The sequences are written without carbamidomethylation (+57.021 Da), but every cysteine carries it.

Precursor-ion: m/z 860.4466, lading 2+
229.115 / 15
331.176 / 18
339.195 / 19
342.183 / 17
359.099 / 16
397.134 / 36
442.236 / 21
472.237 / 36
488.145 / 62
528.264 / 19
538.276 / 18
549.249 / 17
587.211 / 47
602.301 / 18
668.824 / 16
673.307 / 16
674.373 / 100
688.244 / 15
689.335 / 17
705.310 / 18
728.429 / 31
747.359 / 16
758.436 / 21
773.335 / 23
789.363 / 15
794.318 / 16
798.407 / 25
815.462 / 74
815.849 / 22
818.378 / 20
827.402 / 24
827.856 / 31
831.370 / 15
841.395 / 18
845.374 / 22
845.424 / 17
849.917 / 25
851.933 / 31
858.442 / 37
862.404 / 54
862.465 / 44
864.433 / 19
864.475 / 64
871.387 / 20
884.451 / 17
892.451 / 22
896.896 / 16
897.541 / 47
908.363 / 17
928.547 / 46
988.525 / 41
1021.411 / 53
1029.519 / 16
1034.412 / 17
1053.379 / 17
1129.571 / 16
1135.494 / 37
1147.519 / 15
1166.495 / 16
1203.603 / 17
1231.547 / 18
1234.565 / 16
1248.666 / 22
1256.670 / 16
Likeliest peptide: KLDDFQSQLQELQK
Estimated probability: 90%
Modifications: none
Elemental formula: C75H122N20O26
Theoretical neutral mass: 1718.8839 Da
Precursor error: -3.1 ppm
Share of listed intensity explained: 10%
Bonds covered: 5 of 13
Species: Arabidopsis thaliana
Interpreted peaks:
229.115 / 15 "unknown"
331.176 / 18 "unknown"
339.195 / 19 "unknown"
342.183 / 17 "unknown"
359.099 / 16 "unknown"
397.134 / 36 "unknown"
442.236 / 21 "unknown"
472.237 / 36 "b4"
488.145 / 62 "unknown"
528.264 / 19 "unknown"
538.276 / 18 "b9++"
549.249 / 17 "unknown"
587.211 / 47 "unknown"
602.301 / 18 "b10++"
668.824 / 16 "unknown"
673.307 / 16 "unknown"
674.373 / 100 "unknown"
688.244 / 15 "unknown"
689.335 / 17 "unknown"
705.310 / 18 "unknown"
728.429 / 31 "unknown"
747.359 / 16 "b6"
758.436 / 21 "y6"
773.335 / 23 "unknown"
789.363 / 15 "unknown"
794.318 / 16 "unknown"
798.407 / 25 "unknown"
815.462 / 74 "unknown"
815.849 / 22 "unknown"
818.378 / 20 "unknown"
827.402 / 24 "unknown"
827.856 / 31 "unknown"
831.370 / 15 "unknown"
841.395 / 18 "unknown"
845.374 / 22 "unknown"
845.424 / 17 "unknown"
849.917 / 25 "unknown"
851.933 / 31 "precursor-NH3++"
858.442 / 37 "unknown"
862.404 / 54 "unknown"
862.465 / 44 "unknown"
864.433 / 19 "unknown"
864.475 / 64 "unknown"
871.387 / 20 "unknown"
884.451 / 17 "unknown"
892.451 / 22 "unknown"
896.896 / 16 "unknown"
897.541 / 47 "unknown"
908.363 / 17 "unknown"
928.547 / 46 "unknown"
988.525 / 41 "unknown"
1021.411 / 53 "unknown"
1029.519 / 16 "unknown"
1034.412 / 17 "unknown"
1053.379 / 17 "unknown"
1129.571 / 16 "unknown"
1135.494 / 37 "unknown"
1147.519 / 15 "unknown"
1166.495 / 16 "unknown"
1203.603 / 17 "b10"
1231.547 / 18 "unknown"
1234.565 / 16 "unknown"
1248.666 / 22 "y10"
1256.670 / 16 "unknown"

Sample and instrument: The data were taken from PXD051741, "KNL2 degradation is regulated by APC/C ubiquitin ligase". The sample is from Arabidopsis thaliana. Sample conditions: extract: IgG bead affinity purification, in-gel tryptic digest. Proteolysis: trypsin. Analysis was carried out on maXis.